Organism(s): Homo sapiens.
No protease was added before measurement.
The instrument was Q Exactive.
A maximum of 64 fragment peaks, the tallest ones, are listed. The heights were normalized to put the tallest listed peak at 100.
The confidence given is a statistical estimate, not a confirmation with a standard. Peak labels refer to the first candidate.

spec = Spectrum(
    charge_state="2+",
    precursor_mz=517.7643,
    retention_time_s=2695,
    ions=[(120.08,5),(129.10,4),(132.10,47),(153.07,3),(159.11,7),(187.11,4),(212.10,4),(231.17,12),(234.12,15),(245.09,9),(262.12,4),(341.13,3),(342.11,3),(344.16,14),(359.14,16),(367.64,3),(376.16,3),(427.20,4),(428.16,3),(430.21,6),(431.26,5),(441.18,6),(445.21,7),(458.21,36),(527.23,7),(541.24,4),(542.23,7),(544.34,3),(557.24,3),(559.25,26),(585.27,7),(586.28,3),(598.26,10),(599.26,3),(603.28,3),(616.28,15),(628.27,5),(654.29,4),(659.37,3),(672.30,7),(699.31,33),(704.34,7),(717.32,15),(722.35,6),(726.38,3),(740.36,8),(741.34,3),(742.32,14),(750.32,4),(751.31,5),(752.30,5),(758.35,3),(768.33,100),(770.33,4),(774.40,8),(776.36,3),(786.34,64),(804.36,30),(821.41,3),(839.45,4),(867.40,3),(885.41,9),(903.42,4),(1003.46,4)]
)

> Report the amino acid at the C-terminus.
Leucine or isoleucine, L/I.

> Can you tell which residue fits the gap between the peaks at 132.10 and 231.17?
The match is valine (V): gap 99.07, residue mass 99.07.

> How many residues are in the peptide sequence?
Peptide length = 10 residues.

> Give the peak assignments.
132.10 y1, 231.17 y2, 212.10 b2, 359.14 b3, 458.21 b4, 559.25 b5, 616.28 b6, 717.32 b7, 804.36 b8, 903.42 b9, 341.13 b3-18, 342.11 b3-17, 441.18 b4-17, 541.24 b5-18, 542.23 b5-17, 598.26 b6-18, 699.31 b7-18, 740.36 b8-64, 786.34 b8-18, 885.41 b9-18, 430.21 a4, 776.36 a8, 159.11 internal-SV-28, 187.11 internal-SV, 245.09 internal-PM(+15.99), 344.16 internal-PM(+15.99)V, 445.21 internal-PM(+15.99)VT, 603.28 internal-PM(+15.99)VTGT

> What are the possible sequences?
NPM(+15.99)VTGTSVL, probability 99%
Another precursor seems to contribute: NFDDIKNGL [z=2] - 262.12 b2, 431.26 y4, 544.34 y5, 659.37 y6, 774.40 y7